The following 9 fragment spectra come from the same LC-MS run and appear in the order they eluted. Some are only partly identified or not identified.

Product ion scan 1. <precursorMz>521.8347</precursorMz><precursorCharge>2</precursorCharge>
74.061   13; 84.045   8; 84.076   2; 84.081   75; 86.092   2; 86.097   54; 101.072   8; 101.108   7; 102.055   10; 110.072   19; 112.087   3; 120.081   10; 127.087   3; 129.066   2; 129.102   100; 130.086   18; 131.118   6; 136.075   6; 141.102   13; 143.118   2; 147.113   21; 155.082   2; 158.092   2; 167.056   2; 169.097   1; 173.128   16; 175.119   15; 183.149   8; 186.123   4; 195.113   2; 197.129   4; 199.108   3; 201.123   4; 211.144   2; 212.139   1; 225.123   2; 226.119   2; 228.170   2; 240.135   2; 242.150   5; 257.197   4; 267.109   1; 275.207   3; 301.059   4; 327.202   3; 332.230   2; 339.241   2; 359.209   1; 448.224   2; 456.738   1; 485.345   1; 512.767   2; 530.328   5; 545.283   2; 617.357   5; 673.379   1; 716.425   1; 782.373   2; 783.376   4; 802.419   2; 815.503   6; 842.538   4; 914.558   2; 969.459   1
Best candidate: KVVVSPTK(+57.02)K
ID confidence: 0.30
Alternatives: something unlisted (0.70)
Peak annotations: 129.102 = y1-H2O; 84.081 = Imm-K-NH3; 147.113 = y1; 130.086 = y1-NH3; 74.061 = Imm-T; 101.108 = a1; 815.503 = y7; 530.328 = y4; 617.357 = y5; 228.170 = b2; 914.558 = y8; 211.144 = b2-NH3; 332.230 = y2; 716.425 = y6

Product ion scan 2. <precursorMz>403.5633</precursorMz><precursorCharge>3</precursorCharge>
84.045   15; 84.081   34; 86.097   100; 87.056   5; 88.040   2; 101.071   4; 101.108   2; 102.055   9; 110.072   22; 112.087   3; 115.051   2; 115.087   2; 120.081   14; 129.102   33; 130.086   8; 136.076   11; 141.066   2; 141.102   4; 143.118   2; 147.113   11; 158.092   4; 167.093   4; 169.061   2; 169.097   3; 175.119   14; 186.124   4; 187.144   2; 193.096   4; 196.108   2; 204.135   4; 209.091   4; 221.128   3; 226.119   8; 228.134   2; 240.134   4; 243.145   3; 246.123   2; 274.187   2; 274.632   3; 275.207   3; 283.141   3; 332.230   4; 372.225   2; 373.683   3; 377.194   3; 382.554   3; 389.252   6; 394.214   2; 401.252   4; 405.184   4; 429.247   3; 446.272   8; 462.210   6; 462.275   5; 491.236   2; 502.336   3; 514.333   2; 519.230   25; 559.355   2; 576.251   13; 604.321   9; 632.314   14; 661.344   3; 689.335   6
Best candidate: EGVH(+57.02)GGLINKK
ID confidence: 0.45
Alternatives: EGVHGGLINK(+57.02)K (0.25); something unlisted (0.30)
The site of the modification is ambiguous.
Peak annotations under the best match: 86.097 = Imm-L/I; 84.081 = Imm-K-NH3; 129.102 = y1-H2O; 519.230 = b5-H2O; 110.072 = Imm-H; 84.045 = Imm-E-H2O; 576.251 = b6-H2O; 147.113 = y1; 102.055 = a1; 130.086 = y1-NH3; 389.252 = y3; 689.335 = b7-H2O; 462.210 = b4-H2O; 87.056 = Imm-N; 462.275 = y8 2+; 275.207 = y2; 243.145 = internal NK; 502.336 = y4; 115.051 = internal GG; 169.061 = b2-H2O; 228.134 = internal IN; 372.225 = y3-NH3; 101.108 = Imm-K

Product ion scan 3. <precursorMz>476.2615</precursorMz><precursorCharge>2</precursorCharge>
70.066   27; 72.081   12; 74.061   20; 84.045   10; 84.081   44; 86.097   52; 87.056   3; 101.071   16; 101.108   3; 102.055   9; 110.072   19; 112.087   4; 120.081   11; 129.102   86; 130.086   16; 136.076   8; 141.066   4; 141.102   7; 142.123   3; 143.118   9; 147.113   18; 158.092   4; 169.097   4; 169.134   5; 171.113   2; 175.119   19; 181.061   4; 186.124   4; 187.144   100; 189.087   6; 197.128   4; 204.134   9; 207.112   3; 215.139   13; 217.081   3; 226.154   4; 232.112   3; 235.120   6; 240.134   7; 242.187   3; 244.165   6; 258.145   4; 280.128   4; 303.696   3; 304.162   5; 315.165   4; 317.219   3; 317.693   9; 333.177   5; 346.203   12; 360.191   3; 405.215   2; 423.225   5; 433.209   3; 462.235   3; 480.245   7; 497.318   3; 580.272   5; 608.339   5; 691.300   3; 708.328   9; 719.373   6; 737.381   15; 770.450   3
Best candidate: TIEKFE(+57.02)K
ID confidence: 0.70
Alternatives: something unlisted (0.30)
Peak annotations: 187.144 = a2; 129.102 = y1-H2O; 86.097 = Imm-L/I; 84.081 = Imm-K-NH3; 74.061 = a1; 147.113 = y1; 130.086 = y1-NH3; 737.381 = y5; 215.139 = b2; 120.081 = Imm-F; 84.045 = Imm-E-H2O; 102.055 = Imm-E; 480.245 = y3; 719.373 = y5-H2O; 608.339 = y4; 333.177 = y2; 315.165 = y2-H2O; 197.128 = b2-H2O; 462.235 = y3-H2O; 101.108 = Imm-K; 360.191 = y5-H2O 2+; 405.215 = internal EKF

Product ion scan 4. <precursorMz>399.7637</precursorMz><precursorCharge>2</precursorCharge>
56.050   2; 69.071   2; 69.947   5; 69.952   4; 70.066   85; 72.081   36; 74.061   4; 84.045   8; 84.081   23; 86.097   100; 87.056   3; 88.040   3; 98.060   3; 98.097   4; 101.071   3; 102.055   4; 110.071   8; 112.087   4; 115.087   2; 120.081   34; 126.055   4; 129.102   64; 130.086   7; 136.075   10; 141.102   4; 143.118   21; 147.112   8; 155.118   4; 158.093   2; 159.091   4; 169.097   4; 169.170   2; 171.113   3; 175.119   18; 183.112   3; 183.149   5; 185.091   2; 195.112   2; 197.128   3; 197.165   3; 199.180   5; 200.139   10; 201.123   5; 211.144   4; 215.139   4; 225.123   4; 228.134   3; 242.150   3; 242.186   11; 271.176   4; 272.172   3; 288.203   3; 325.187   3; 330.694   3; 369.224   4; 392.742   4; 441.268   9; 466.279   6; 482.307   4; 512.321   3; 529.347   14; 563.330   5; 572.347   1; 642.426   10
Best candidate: (+57.02)-VLAGILR
ID confidence: 0.40
Alternatives: (+57.02)-VLAGLIR (0.15); something unlisted (0.45)
The I/L forms fit the peaks equally well.
Peak annotations under the best match: 86.097 = Imm-L/I; 129.102 = a1; 72.081 = Imm-V; 143.118 = internal GI-CO; 175.119 = y1; 529.347 = y5; 242.186 = a2; 642.426 = y6; 271.176 = y2-NH3; 112.087 = Imm-R-NH3; 171.113 = internal GI; 288.203 = y2; 242.150 = internal LAG; 512.321 = y5-NH3; 158.093 = y1-NH3

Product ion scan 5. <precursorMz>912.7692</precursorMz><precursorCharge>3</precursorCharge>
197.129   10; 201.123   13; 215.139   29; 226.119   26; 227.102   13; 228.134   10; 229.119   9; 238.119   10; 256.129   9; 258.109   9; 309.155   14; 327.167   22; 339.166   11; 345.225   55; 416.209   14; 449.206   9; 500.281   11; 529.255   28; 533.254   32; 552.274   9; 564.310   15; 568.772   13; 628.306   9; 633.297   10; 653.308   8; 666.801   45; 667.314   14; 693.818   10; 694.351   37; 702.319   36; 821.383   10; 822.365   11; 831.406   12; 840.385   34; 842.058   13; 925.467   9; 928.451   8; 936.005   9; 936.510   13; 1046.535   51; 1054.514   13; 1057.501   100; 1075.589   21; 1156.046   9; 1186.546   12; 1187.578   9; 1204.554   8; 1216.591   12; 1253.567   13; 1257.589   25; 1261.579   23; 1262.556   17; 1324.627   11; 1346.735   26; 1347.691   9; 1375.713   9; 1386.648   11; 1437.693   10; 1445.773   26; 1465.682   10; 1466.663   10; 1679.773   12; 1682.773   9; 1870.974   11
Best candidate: TLPN(+0.98)GRDALDGPAAEAEPEHSFDGLR
ID confidence: 0.40
Alternatives: something unlisted (0.60)
Peak annotations: 1057.501 = y9; 345.225 = y3; 694.351 = y6; 840.385 = b17 2+; 215.139 = b2; 529.255 = y9 2+; 226.119 = internal GPA; 1257.589 = y11; 1261.579 = y24 2+; 667.314 = b14-NH3 2+; 416.209 = y7 2+; 1054.514 = b10; 201.123 = internal LD-CO; 227.102 = internal EP; 831.406 = y7; 1186.546 = y10; 1679.773 = b17; 339.166 = y6-NH3 2+; 693.818 = y12 2+; 197.129 = b2-H2O; 1682.773 = y16; 229.119 = internal LD; 1204.554 = y23-NH3 2+

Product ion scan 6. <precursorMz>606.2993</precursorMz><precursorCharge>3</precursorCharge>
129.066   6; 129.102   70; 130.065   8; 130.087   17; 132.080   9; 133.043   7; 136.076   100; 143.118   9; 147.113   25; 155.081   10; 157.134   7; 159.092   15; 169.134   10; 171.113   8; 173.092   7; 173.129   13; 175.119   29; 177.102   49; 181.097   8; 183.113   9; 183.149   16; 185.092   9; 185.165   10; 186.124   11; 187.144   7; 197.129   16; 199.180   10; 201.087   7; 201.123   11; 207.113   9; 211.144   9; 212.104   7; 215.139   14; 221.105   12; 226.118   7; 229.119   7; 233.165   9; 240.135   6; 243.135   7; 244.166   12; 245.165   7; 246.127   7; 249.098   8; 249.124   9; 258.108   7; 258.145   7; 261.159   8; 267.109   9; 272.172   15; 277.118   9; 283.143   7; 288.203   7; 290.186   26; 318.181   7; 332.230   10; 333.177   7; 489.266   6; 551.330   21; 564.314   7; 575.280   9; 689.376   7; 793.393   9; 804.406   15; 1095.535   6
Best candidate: (+57.02)-FLQEFYQDDELGKK
ID confidence: 0.70
Alternatives: something unlisted (0.30)
Peak annotations: 136.076 = Imm-Y; 129.102 = y1-H2O; 177.102 = a1; 290.186 = a2; 147.113 = y1; 130.087 = y1-NH3; 804.406 = y7; 332.230 = y3; 575.280 = b4; 689.376 = y6; 318.181 = b2; 1095.535 = y9

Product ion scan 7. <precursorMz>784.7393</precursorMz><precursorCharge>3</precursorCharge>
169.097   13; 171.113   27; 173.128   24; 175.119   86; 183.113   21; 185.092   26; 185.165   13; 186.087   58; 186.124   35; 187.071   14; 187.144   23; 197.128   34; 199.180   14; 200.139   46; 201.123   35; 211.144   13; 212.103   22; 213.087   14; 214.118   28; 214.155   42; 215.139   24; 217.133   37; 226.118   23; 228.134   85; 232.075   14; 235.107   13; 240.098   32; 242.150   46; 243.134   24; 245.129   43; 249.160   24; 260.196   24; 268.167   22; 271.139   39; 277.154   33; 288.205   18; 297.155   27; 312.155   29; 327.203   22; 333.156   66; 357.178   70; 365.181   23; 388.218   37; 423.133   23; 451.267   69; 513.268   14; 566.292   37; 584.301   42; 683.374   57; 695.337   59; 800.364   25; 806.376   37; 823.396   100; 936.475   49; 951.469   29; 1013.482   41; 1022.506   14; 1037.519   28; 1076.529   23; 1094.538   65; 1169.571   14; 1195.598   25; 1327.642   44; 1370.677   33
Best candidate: (+57.02)-LGEINVIGEPFLNVNC(+57.02)EHIK
ID confidence: 0.40
Alternatives: something unlisted (0.60)
Peak annotations: 228.134 = b2; 357.178 = b3; 1094.538 = b19-H2O 2+; 683.374 = b6; 200.139 = a2; 584.301 = b5; 1013.482 = y8; 566.292 = b5-H2O; 1370.677 = y11; 171.113 = b1; 800.364 = y6; 260.196 = y2; 327.203 = internal INV

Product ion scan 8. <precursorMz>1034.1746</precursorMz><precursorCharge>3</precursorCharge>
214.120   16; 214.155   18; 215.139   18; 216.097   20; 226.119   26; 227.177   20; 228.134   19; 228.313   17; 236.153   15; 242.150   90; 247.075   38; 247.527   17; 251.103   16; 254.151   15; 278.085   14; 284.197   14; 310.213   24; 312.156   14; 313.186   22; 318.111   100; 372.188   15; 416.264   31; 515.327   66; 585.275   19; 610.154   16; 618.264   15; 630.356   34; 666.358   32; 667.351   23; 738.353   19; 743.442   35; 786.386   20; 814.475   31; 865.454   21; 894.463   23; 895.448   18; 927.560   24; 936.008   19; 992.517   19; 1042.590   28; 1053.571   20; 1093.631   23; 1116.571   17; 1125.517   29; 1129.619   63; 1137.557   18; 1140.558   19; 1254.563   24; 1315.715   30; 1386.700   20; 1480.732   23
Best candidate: AAVALDFDYEHNC(+57.02)LYWSDLALDVIQR selected as M+3
ID confidence: 0.85
Alternatives: AAVALDFDYEHN(+0.98)C(+57.02)LYWSDLALDVIQR selected as M+2 (0.05)
The 1 Da shift has two readings: isotope or deamidation.
Modified residues: carbamidomethylation on C13
Elemental formula: C140H205N35O43S
Calculated mass: 3096.4651 Da
Peak annotations under the best match: 242.150 = b3; 515.327 = y4; 1129.619 = y10; 743.442 = y6; 630.356 = y5; 814.475 = y7; 416.264 = y3; 1315.715 = y11; 1042.590 = y9; 927.560 = y8; 313.186 = b4; 214.155 = a3; 284.197 = internal VAL

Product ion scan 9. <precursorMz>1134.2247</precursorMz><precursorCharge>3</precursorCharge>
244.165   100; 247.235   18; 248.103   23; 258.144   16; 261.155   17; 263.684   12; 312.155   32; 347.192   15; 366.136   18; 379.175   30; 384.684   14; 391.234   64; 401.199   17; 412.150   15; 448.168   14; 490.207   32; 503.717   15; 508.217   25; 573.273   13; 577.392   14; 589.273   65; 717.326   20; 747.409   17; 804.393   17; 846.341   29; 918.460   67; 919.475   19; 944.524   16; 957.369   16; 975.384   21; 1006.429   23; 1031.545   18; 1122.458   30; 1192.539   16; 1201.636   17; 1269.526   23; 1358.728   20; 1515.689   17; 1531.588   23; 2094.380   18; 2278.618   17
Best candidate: EVDPASNTYTLVTC(+57.02)LGLSYDGLLGNN(+0.98)QIFPK
ID confidence: 0.45
Alternatives: EVDPASNTYTLVTC(+57.02)LGLSYDGLLGNNQ(+0.98)IFPK (0.05); EVDPASNTYTLVTC(+57.02)LGLSYDGLLGN(+0.98)NQIFPK (0.05); something unlisted (0.45)
The site of the modification is ambiguous.
Peak annotations under the best match: 244.165 = y2; 918.460 = y8; 391.234 = y3; 312.155 = internal VDP; 1031.545 = y9; 747.409 = y6; 1201.636 = y11; 258.144 = internal GLS

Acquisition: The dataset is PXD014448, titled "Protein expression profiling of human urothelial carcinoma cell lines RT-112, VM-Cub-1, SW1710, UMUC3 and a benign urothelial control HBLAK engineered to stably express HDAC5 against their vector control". Sampled organism(s): Homo sapiens. The study examines how stable lentiviral overexpression of HDAC5 changes the proteome of four urothelial carcinoma cell lines (RT112, VM-Cub-1, SW1710, UM-UC-3), each compared with its vector-only control. A benign immortalized urothelial cell line (HBLAK) with vector only was included as a non-cancerous reference. Sample details: strain: UM-UC-3; material: cultured cells; genotype: empty vector control; health: urothelial carcinoma; medium: DMEM GlutaMAX with 10% fetal calf serum. Cleavage enzyme: trypsin. Acquired on Q Exactive with HCD.